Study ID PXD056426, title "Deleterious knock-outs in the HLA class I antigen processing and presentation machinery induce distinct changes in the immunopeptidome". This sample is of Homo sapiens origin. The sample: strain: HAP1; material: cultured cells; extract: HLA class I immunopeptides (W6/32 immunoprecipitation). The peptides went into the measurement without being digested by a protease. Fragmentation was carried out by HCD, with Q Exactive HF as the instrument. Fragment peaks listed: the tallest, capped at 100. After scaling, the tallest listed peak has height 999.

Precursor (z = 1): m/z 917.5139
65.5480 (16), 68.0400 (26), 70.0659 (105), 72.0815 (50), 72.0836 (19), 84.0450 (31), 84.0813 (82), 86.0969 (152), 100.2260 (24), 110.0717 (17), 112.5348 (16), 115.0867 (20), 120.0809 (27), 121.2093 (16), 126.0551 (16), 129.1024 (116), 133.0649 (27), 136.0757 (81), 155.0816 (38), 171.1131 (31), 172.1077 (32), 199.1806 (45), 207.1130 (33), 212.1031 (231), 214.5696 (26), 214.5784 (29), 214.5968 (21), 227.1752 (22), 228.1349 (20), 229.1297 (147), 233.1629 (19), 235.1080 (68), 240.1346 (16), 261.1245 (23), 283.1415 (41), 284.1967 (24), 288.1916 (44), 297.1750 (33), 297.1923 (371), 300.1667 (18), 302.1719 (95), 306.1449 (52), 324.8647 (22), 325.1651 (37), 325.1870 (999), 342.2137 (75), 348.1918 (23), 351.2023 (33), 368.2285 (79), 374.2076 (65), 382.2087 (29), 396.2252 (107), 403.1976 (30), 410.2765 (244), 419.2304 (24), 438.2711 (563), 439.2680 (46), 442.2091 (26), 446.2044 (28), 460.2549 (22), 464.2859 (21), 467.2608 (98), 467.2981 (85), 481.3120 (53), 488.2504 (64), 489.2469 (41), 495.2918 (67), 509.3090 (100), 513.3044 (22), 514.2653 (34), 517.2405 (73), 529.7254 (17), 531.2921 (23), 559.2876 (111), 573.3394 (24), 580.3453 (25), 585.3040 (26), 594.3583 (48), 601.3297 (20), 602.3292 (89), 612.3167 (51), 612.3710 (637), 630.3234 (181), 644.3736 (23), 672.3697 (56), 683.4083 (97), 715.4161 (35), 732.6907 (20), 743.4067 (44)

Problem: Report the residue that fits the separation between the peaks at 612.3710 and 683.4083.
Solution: The spacing of 71.0373 matches alanine (A), whose residue mass is 71.0371.

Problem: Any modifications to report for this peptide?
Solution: Negative.

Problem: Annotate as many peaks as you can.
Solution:
288.1916 → y3+
612.3710 → y7+
683.4083 → y8+
235.1080 → b2+
306.1449 → b3+
403.1976 → b4+
517.2405 → b6+
630.3234 → b7+
743.4067 → b8+
442.2091 → b5-H2O+
612.3167 → b7-H2O+
207.1130 → a2+
489.2469 → a6+
602.3292 → a7+
715.4161 → a8+
212.1031 → int PGG
228.1349 → int GGL
240.1346 → int AAP
283.1415 → int APGG
284.1967 → int GLI
325.1870 → int PGGL
438.2711 → int PGGLI
495.2918 → int PGGLIG
70.0659 → P immonium
72.0815 → V immonium
86.0969 → L/I immonium
136.0757 → Y immonium

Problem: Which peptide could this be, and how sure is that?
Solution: YAAPGGLIGV
Certainty: 0.99

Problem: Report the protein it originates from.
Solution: Eukaryotic translation initiation factor 2 subunit 3B (EIF2S3B, Q2VIR3), residues 330 to 339 (other genes whose proteins hold it: 1).